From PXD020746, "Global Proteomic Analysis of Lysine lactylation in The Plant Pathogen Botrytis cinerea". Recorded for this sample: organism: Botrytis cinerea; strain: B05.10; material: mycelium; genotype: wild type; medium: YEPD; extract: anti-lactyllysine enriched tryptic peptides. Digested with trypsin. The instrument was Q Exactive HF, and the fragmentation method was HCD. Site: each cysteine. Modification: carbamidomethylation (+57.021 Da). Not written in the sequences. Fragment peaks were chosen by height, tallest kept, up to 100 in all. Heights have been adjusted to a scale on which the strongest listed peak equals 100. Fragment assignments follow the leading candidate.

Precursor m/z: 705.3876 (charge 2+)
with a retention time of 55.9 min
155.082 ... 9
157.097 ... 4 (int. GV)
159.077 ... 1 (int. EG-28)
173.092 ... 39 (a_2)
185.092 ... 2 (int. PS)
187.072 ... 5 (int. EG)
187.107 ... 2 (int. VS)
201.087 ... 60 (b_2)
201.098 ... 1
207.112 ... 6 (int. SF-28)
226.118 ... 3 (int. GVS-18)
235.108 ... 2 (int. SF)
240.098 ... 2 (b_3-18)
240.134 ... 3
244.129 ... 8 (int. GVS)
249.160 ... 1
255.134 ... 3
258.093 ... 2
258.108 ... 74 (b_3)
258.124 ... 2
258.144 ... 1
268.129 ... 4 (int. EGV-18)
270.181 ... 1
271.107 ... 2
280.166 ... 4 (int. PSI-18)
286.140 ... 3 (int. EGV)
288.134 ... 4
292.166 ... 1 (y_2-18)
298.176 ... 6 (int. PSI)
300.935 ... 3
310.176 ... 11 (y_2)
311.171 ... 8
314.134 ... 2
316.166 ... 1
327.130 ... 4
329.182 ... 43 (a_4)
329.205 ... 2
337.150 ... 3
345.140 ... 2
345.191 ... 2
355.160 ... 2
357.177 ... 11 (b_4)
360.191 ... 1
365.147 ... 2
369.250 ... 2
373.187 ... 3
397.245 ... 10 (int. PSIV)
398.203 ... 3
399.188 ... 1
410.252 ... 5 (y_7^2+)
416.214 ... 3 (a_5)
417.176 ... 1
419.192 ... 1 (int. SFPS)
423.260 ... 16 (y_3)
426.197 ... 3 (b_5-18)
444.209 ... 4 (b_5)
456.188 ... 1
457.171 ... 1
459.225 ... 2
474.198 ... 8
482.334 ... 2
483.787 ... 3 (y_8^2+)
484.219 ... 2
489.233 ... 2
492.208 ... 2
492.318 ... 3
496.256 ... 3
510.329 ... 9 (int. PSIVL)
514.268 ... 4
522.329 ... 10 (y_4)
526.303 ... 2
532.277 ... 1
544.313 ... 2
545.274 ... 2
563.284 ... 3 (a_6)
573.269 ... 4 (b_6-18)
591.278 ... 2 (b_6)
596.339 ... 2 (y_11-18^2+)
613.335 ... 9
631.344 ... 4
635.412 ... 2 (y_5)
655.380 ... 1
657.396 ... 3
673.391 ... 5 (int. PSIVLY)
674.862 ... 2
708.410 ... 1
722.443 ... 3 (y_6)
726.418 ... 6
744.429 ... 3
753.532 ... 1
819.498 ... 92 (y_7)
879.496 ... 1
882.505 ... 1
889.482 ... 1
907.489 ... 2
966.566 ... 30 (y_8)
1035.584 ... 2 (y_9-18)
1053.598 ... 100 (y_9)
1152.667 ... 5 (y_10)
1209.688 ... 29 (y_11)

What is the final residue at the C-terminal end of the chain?
Lysine (K).

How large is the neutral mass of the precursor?
Using (m/z − 1.00728) × 2, the mass is 1408.761 Da.

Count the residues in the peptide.
13 amino acid residues.

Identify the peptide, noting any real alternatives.
AEGVSFPSIVLYK
ID confidence: very strong

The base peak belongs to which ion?
The annotation at m/z 1053.598 is y_9, which stands for the last 9 residues (SFPSIVLYK), charge 1+.

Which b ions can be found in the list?
b2, b3, b4, b5 and b6.

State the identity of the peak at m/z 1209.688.
m/z 1209.688, ion y_11, the last 11 residues (GVSFPSIVLYK), charge 1+.